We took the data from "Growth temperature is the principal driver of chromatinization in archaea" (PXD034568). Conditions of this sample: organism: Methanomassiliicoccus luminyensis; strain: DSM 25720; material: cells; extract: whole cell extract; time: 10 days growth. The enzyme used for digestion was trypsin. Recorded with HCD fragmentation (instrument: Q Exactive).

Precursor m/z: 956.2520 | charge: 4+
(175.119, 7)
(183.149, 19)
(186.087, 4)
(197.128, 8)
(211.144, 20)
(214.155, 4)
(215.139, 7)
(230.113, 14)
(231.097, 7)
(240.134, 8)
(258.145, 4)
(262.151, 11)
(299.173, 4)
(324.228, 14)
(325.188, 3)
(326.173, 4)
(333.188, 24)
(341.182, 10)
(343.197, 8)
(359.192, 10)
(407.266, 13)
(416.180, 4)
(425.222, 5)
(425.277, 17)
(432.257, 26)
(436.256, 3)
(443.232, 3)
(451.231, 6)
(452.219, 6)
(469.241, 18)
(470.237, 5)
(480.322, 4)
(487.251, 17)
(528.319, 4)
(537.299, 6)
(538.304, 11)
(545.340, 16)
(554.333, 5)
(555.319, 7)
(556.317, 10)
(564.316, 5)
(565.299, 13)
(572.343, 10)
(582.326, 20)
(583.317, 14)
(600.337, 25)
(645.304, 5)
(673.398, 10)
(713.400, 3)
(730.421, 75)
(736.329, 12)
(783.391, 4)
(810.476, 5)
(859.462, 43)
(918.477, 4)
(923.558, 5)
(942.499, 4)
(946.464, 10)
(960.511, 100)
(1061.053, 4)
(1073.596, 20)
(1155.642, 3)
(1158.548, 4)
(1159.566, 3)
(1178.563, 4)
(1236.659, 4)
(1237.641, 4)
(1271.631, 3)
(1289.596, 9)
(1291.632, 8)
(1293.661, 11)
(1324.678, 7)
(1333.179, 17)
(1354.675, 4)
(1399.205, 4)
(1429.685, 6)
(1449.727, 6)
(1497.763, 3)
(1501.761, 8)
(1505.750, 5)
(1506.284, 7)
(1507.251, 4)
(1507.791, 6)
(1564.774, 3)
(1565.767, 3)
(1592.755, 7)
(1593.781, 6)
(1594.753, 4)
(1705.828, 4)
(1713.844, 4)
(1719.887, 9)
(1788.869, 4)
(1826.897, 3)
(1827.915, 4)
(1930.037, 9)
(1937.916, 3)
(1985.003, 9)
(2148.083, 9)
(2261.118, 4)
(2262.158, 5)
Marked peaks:
mz,ion
175.119,y1
262.151,y2
333.188,y3
432.257,y4
545.340,y5
673.398,y6
730.421,y7
859.462,y8
960.511,y9
1073.596,y10
537.299,y10++
1236.659,y11
1719.887,y16
1930.037,y18
1333.179,y25++
1505.750,y28++
258.145,b3
359.192,b4
487.251,b5
600.337,b6
810.476,b8
923.558,b9
1155.642,b11
528.319,y5-NH3
713.400,y7-NH3
942.499,y9-H2O
240.134,b3-H2O
341.182,b4-H2O
469.241,b5-H2O
582.326,b6-H2O
572.343,a6
183.149,int(IP-CO)
186.087,int(GQ)
197.128,int(IT-H2O)
211.144,int(IP)
215.139,int(IT)
230.113,int(TQ)
231.097,int(TE)
299.173,int(GQI)
324.228,int(IPI)
325.188,int(ITQ-H2O)
326.173,int(IPD)
343.197,int(ITQ)
416.180,int(TEGQ)
425.277,int(PILT)
443.232,int(LTMP)
556.317,int(PILTM)
Match: GSITQIPILTMPGDDITHPIPDLTGYITEGQIVASR at M+2 - almost certain
Calculated mass: 3818.9764 Da
Matched intensity: 68%
Precursor neutral mass: 3820.979 Da (M+2 peak)
Order taken from the database: G1-I3, P7-I8, T10-M11, P12-H18, P19-I20, P21-G25